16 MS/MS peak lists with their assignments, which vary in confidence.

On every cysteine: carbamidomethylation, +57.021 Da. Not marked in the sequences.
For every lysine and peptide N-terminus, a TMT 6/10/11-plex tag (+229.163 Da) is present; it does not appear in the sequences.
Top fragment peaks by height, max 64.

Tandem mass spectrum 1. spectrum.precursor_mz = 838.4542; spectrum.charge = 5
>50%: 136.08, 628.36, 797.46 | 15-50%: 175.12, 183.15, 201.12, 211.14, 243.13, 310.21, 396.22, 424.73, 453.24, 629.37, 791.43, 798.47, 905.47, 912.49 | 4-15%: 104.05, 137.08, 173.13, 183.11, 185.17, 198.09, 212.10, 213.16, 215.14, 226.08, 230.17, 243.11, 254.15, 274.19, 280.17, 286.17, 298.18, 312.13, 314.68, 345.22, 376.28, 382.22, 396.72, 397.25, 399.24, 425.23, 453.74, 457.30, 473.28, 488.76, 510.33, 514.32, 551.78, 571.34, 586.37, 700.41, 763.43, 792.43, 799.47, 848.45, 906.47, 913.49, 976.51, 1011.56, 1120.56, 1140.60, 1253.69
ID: unassigned

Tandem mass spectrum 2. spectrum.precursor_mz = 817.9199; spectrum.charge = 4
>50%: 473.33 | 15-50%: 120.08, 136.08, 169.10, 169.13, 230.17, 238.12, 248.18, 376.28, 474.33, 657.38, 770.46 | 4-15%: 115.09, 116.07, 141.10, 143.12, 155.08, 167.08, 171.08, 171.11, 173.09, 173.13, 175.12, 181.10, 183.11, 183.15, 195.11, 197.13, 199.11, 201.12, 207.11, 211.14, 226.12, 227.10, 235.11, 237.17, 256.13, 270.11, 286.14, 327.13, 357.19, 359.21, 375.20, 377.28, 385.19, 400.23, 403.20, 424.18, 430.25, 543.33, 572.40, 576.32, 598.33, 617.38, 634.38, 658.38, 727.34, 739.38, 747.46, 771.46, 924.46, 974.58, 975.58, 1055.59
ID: no confident match

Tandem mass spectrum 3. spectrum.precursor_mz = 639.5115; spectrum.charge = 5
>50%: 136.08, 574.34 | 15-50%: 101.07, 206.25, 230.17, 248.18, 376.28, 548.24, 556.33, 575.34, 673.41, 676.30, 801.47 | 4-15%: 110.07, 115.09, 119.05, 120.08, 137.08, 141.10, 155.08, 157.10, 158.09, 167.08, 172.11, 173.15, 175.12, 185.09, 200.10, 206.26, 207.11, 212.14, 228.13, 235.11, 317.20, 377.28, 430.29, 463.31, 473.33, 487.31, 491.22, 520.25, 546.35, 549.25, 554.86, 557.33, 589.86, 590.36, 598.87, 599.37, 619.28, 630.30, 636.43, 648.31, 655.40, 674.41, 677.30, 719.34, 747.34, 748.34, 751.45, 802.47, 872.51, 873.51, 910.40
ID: no confident match

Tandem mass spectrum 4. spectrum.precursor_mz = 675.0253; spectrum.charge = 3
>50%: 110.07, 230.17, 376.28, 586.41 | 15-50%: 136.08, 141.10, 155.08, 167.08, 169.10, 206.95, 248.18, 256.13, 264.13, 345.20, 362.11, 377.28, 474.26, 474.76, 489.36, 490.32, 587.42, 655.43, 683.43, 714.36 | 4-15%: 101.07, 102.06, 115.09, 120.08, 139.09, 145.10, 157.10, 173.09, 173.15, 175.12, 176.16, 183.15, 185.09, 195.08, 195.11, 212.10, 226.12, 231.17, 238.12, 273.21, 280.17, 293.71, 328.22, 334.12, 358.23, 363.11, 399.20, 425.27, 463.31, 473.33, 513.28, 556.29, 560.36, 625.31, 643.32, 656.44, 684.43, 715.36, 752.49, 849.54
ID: SRNS(ph)FSSYAQLPK (confidence 35%); or S(ph)RNSFSSYAQLPK (confidence 20%); or SRNSFSS(ph)YAQLPK (confidence 15%); or SRNSFS(ph)SYAQLPK (confidence 15%)
Identified fragments for the leading candidate: 376.28 y1 | 586.41 y3 | 293.71 y3 2+ | 714.36 y4 | 474.76 y6 2+ | 655.43 b9 2+ | 489.36 b7-H3PO4 2+ | 358.23 y1-H2O or y4 2+ | 473.33 y2 or b2 | 120.08 immonium F | 136.08 immonium Y | 377.28 y1 13C | 715.36 y4 13C

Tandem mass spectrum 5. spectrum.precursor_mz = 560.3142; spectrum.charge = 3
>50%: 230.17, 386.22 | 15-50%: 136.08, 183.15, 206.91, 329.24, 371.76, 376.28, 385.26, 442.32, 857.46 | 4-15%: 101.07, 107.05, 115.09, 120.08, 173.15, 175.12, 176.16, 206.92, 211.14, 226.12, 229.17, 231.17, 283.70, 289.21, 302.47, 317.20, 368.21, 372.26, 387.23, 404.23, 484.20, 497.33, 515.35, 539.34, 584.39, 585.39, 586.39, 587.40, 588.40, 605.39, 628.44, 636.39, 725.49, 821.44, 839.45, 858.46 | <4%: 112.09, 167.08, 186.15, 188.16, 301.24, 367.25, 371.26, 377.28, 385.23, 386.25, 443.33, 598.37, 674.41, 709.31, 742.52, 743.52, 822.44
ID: SKS(ph)LPLEGGPR (confidence 98%)
Identified fragments: 175.12 y1 | 329.24 y3 | 386.22 y4 | 515.35 y5 | 628.44 y6 | 725.49 y7 | 317.20 b1 | 674.41 b2 | 368.21 y4-H2O | 821.44 y8-NH3 | 372.26 b3-H3PO4 2+ | 598.37 b7-H3PO4 2+ | 289.21 a1 | 822.44 y8-NH3 13C

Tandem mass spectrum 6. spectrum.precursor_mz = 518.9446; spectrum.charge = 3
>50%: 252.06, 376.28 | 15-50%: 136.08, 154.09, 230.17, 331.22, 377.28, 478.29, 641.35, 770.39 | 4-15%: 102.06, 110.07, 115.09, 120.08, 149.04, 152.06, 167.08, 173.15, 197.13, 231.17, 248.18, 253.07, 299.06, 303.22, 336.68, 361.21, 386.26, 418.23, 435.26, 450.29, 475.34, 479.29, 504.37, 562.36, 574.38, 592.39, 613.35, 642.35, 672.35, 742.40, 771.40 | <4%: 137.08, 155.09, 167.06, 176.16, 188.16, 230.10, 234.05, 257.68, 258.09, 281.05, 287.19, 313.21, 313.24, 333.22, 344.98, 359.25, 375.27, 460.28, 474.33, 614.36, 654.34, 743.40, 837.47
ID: TTT(ph)TVTHQK (confidence 40%); or TT(ph)TTVTHQK (confidence 25%); or something unlisted (confidence 35%)
Identified fragments for the leading candidate: 376.28 y1 | 504.37 y2 | 641.35 y3 | 742.40 y4 | 248.18 y4 3+ | 562.36 y7 2+ | 331.22 b1 | 359.25 y1-NH3 | 303.22 a1 | 110.07 immonium H | 377.28 y1 13C | 642.35 y3 13C | 743.40 y4 13C

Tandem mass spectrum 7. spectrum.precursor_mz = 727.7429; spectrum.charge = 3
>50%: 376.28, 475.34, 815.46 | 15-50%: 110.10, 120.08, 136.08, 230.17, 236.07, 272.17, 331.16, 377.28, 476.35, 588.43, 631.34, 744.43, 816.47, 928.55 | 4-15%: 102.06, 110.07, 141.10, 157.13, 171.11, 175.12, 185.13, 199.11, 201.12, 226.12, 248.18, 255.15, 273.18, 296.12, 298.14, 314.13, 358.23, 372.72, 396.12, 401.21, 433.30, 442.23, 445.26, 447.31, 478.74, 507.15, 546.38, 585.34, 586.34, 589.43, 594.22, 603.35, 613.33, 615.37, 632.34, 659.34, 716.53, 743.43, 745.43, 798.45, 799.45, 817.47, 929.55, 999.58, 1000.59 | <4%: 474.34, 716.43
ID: unidentified

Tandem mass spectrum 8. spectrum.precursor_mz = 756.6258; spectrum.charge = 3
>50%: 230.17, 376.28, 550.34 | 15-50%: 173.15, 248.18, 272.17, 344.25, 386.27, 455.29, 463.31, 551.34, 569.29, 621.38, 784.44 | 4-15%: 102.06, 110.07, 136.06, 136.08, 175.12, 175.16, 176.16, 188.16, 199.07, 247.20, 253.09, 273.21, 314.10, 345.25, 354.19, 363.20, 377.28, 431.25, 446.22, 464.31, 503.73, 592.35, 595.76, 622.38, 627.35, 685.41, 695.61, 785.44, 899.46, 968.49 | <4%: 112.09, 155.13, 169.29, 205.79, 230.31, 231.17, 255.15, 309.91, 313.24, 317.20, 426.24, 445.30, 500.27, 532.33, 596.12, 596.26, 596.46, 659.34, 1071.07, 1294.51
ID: RS(ph)HDS(ph)DDS(ph)DYASSK (confidence 98%)
Identified fragments: 376.28 y1 | 463.31 y2 | 550.34 y3 | 621.38 y4 | 784.44 y5 | 899.46 y6 | 386.27 b1 | 685.41 b8 2+ | 445.30 y2-H2O | 532.33 y3-H2O | 968.49 y7-H3PO4 | 455.29 b2-H3PO4 | 592.35 b3-H3PO4 | 354.19 b4-H3PO4 2+ | 110.07 immonium H | 136.08 immonium Y | 377.28 y1 13C | 464.31 y2 13C | 551.34 y3 13C | 622.38 y4 13C | 785.44 y5 13C

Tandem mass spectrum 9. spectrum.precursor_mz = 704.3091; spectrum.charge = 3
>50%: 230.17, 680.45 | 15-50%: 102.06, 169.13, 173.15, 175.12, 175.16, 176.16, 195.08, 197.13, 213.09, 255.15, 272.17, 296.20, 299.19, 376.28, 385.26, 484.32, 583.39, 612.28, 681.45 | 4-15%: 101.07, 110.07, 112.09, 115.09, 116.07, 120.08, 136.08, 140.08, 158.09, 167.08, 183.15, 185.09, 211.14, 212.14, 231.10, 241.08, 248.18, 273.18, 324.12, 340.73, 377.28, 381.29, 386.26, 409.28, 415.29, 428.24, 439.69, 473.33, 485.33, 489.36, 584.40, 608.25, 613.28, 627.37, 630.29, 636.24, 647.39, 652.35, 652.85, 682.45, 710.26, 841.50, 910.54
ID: SLS(ph)RESSVPS(ph)PS(ph)RPR (confidence 10%); or S(ph)LS(ph)RESSVPS(ph)PSRPR (confidence 10%); or S(ph)LSRESSVPS(ph)PS(ph)RPR (confidence 10%); or SLS(ph)RESS(ph)VPS(ph)PSRPR (confidence 10%); or something unlisted (confidence 60%)
Identified fragments for the leading candidate: 175.12 y1 | 272.17 y2 | 428.24 y3 | 158.09 y1-NH3 | 381.29 y6-H3PO4 2+ | 710.26 b10 2+ or b11-H3PO4 2+

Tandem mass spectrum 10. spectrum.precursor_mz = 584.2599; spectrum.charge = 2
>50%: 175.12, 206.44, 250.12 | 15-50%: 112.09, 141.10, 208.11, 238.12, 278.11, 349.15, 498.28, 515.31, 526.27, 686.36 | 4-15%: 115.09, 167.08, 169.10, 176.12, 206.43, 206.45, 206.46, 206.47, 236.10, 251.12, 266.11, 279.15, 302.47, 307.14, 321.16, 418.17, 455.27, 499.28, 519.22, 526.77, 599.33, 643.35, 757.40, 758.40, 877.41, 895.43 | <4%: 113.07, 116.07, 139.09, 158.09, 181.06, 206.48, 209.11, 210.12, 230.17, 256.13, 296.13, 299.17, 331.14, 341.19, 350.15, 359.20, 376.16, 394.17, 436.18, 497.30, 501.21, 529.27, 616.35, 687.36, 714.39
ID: T(ph)SAYSSSR (confidence 60%); or TS(ph)AYSSSR (confidence 30%)
Identified fragments for the leading candidate: 175.12 y1 | 349.15 y3 | 436.18 y4 | 599.33 y5 | 757.40 y7 | 498.28 b2 | 158.09 y1-NH3 | 331.14 y3-H2O | 418.17 y4-H2O | 714.39 b4-H2O | 895.43 b7-H3PO4 | 350.15 y3 13C | 499.28 b2 13C | 758.40 y7 13C

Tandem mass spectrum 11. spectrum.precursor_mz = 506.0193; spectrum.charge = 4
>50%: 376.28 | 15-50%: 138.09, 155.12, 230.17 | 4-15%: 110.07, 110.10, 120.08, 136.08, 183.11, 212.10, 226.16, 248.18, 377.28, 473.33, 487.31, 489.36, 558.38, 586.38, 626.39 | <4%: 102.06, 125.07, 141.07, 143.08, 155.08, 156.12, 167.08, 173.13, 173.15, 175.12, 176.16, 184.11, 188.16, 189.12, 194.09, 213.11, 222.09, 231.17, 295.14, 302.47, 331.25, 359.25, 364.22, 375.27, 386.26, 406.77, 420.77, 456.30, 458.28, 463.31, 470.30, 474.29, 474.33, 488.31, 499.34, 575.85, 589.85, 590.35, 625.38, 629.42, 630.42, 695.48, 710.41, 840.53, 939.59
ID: S(ph)LRPRYVSS(ph)LPK (confidence 15%); or S(ph)LRPRYVS(ph)SLPK (confidence 15%); or SLRPRYVS(ph)S(ph)LPK (confidence 5%); or something unlisted (confidence 65%)
Identified fragments for the leading candidate: 376.28 y1 | 473.33 y2 | 586.38 y3 | 840.53 y5 | 939.59 y6 | 470.30 y6 2+ | 359.25 y1-NH3 | 456.30 y2-NH3 | 629.42 y9-H3PO4 2+ | 136.08 immonium Y | 377.28 y1 13C

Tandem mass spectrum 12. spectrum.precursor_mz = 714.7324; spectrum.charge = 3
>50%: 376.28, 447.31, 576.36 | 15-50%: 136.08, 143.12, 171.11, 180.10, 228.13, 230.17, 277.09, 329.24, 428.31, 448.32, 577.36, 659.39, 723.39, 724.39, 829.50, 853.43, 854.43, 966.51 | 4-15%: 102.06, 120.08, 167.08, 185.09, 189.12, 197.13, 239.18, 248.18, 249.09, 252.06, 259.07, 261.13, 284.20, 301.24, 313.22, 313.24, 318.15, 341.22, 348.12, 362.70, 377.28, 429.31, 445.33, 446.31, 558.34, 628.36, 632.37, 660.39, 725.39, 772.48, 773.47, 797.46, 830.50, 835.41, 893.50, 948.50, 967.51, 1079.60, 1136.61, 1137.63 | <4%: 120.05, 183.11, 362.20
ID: CWTRRWILLT(ph)AK (confidence 95%)
Identified fragments: 376.28 y1 | 447.31 y2 | 628.36 y3 | 576.36 b2 | 723.39 y4-H2O | 1136.61 y7-NH3 | 558.34 b2-H2O | 659.39 b3-H2O | 835.41 b11-H3PO4 2+ | 362.20 a1 | 377.28 y1 13C | 448.32 y2 13C | 660.39 b3-H2O 13C | 1137.63 y7-NH3 13C

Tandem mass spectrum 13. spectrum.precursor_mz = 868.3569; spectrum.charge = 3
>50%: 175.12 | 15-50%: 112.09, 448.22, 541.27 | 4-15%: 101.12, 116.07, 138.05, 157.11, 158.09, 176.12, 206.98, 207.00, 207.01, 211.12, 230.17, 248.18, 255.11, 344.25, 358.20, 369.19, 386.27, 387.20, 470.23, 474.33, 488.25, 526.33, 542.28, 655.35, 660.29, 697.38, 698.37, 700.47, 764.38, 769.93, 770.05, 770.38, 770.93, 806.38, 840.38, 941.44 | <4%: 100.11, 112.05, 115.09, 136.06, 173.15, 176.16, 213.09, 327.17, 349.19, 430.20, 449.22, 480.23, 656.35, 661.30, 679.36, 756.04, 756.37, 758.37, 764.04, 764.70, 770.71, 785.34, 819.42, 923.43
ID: unassigned

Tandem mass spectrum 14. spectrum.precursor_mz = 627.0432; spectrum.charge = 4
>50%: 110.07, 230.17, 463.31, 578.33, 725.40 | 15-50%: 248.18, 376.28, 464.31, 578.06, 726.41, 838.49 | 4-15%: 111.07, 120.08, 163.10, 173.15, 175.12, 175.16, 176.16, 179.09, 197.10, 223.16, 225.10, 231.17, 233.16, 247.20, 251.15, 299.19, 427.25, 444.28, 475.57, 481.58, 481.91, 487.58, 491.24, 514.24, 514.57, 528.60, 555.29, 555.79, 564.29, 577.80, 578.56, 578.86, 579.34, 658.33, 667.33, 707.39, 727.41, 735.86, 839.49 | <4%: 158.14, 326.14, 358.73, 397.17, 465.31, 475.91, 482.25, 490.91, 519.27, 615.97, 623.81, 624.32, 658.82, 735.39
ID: unassigned

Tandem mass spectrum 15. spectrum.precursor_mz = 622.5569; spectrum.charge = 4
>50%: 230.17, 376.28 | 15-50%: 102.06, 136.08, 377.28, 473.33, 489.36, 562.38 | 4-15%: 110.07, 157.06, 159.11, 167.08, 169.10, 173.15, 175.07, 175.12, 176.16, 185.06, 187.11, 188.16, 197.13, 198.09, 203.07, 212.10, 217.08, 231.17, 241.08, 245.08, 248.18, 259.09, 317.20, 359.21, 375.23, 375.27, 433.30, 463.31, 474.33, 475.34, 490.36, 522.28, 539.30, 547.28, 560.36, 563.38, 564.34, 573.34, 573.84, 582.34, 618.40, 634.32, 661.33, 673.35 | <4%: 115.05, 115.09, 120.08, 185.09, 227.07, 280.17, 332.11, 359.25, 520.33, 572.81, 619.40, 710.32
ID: unassigned

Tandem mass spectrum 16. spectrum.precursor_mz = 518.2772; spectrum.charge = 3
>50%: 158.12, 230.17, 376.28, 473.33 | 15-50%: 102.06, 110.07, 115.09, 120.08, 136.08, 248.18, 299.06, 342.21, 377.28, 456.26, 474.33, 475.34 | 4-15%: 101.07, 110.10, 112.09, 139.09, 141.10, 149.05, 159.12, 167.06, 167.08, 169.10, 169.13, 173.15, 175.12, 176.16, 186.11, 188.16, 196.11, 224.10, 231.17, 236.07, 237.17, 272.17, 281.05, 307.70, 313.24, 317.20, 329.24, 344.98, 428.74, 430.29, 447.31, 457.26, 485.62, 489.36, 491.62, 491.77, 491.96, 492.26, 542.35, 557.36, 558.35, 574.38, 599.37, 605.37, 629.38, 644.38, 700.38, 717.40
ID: IARLES(ph)TPNSR (confidence 70%); or IARLEST(ph)PNSR (confidence 20%); or something unlisted (confidence 10%)
Identified fragments for the leading candidate: 175.12 y1 | 376.28 y3 | 473.33 y4 | 574.38 y5 | 342.21 b4 2+ | 158.12 y1-NH3 | 456.26 y4-NH3 | 491.96 b7-H3PO4 2+ | 377.28 y3 13C | 457.26 y4-NH3 13C | 474.33 y4 13C

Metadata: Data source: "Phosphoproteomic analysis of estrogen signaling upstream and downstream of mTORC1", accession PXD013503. The biological material was derived from Homo sapiens. The mass spectrometer was Q Exactive. Expect fragment mass errors of up to 0.5 m/z.